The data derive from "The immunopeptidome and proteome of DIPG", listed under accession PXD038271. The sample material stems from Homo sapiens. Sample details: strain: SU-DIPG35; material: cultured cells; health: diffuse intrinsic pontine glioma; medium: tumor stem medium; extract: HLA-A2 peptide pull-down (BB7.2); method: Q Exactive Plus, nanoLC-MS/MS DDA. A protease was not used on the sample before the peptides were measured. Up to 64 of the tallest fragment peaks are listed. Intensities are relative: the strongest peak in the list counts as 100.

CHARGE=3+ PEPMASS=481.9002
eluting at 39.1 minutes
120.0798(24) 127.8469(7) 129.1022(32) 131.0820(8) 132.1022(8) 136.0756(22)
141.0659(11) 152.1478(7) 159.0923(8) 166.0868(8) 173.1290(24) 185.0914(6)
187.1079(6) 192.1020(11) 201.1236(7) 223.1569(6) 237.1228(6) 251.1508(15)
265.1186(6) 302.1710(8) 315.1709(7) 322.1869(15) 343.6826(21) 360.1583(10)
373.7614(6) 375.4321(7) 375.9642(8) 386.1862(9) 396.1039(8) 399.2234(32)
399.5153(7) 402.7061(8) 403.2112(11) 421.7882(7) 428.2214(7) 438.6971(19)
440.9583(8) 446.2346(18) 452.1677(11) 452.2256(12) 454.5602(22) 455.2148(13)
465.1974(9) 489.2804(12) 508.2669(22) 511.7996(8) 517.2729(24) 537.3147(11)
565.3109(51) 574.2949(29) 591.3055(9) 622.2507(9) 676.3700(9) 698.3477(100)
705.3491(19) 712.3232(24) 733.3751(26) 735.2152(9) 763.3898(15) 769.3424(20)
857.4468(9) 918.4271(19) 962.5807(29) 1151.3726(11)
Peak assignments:
ion	m/z
y1	166.0868
y2	322.1869
y3	508.2669
y5	712.3232
y6	769.3424
b4	446.2346
b5	517.2729
b6	574.2949
y4-CH4SO	591.3055
y6-CH4SO	705.3491
b4-H2O	428.2214
b9-H2O++	386.1862
a5	489.2804
immonium F	120.0798
immonium W	159.0923
Putative IDs:
1. RTTSAGTGGM(+15.99)WRF | 0.99
Modifications: oxidation on M10 | Formula: C61H94N20O19S | Theoretical neutral mass: 1442.6725 Da | Precursor error: +4.3 ppm | Explained intensity: 25% | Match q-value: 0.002 | Protein: Protein transport protein Sec61 subunit beta (SEC61B, P60468) | Protein's organism: Homo sapiens | Order not fixed by the main ion series: R1-S4, G9-M10